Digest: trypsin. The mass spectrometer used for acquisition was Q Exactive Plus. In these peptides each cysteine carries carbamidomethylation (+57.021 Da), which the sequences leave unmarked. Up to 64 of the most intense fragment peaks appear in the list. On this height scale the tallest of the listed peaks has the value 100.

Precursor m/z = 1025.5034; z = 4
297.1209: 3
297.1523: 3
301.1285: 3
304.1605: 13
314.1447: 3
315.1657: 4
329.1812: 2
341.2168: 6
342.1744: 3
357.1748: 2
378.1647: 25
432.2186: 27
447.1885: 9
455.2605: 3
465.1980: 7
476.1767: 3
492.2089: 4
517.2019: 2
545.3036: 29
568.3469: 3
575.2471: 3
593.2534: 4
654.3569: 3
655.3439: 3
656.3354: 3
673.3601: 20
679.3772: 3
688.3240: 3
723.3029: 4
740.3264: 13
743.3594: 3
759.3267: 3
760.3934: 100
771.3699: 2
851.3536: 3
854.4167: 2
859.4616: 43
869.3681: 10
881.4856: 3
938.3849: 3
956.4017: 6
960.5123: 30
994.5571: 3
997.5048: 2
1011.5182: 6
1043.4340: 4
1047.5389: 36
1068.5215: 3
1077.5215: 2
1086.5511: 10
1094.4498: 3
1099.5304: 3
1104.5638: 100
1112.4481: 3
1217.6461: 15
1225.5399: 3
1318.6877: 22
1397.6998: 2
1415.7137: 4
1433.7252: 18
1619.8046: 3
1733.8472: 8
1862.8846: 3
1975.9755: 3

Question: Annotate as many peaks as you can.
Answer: 304.1605 (y(2)+ +ER), 432.2186 (y(3)+ +Q), 545.3036 (y(4)+ +L), 673.3601 (y(5)+ +Q), 760.3934 (y(6)+ +S), 859.4616 (y(7)+ +V), 960.5123 (y(8)+ +T), 1047.5389 (y(9)+ +S), 1104.5638 (y(10)+ +G), 1217.6461 (y(11)+ +L), 1318.6877 (y(12)+ +T), 1433.7252 (y(13)+ +D), 1619.8046 (y(14)+ +W), 1733.8472 (y(15)+ +N), 1862.8846 (y(16)+ +E), 1975.9755 (y(17)+ +L), 378.1647 (b(3)+ +DYV), 465.1980 (b(4)+ +S), 593.2534 (b(5)+ +Q), 740.3264 (b(6)+ +F), 869.3681 (b(7)+ +E), 956.4017 (b(8)+ +S), 1043.4340 (b(9)+ +S), 655.3439 (y(5)-H2O+), 656.3354 (y(5)-NH3+), 743.3594 (y(6)-NH3+), 1086.5511 (y(10)-H2O+), 1415.7137 (y(13)-H2O+), 447.1885 (b(4)-H2O+), 575.2471 (b(5)-H2O+), 723.3029 (b(6)-NH3+), 851.3536 (b(7)-H2O+), 938.3849 (b(8)-H2O+), 1112.4481 (b(10)-H2O+), 1225.5399 (b(11)-H2O+), 301.1285 (NW internal), 314.1447 (GQQ internal), 315.1657 (VSQ internal), 329.1812 (SQL internal), 341.2168 (LNL internal), 342.1744 (NLN internal), 357.1748 (LEN internal), 455.2605 (LNLN internal), 492.2089 (SQFE internal), 517.2019 (NWDT internal)

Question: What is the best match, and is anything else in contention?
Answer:
1. DYVSQFESSSLGQQLNLNLLENWDTLGSTVSQLQER | 99%